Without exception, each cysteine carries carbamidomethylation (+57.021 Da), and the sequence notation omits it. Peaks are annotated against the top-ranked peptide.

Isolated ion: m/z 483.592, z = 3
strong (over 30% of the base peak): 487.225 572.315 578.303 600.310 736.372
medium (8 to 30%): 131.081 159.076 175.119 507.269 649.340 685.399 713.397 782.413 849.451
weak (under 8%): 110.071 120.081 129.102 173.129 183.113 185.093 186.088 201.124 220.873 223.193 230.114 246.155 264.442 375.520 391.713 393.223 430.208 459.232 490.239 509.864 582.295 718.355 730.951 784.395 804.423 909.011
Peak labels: 175.119 -> y1, 246.155 -> y2, 393.223 -> y3, 507.269 -> y4, 578.303 -> y5, 649.340 -> y6, 736.372 -> y7, 849.451 -> y8, 430.208 -> b4, 487.225 -> b5, 600.310 -> b6, 713.397 -> b7, 490.239 -> y4-NH3, 718.355 -> y7-H2O, 582.295 -> b6-H2O, 782.413 -> b8-H2O, 391.713 -> b8-H2O++, 459.232 -> a5, 572.315 -> a6, 685.399 -> a7, 131.081 -> int. SA-CO, 159.076 -> int. SA, 173.129 -> int. IS-CO, 183.113 -> int. IS-H2O, 186.088 -> int. AN, 201.124 -> int. IS, 230.114 -> int. SAA, 120.081 -> imm(F)
Candidates, best first:
- RGSEGIISAANFAR	confident
Formula: C61H101N21O20 | Calculated mass: 1447.7532 Da | Share of listed intensity explained: 97% | Bond coverage: 10 of 13 | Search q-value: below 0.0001 | Measured neutral mass: 1447.754 Da

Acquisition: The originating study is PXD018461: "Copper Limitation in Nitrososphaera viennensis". The sample material stems from Nitrososphaera viennensis EN76. The sample: strain: EN76; material: cells; treatment: copper limitation (TETA chelator); time: 13 days; extract: TRIzol protein extract. The enzyme used for digestion was trypsin. MS instrument: Q Exactive Plus. Fragment peaks have been charge-reduced to 1+ wherever their charge could be determined.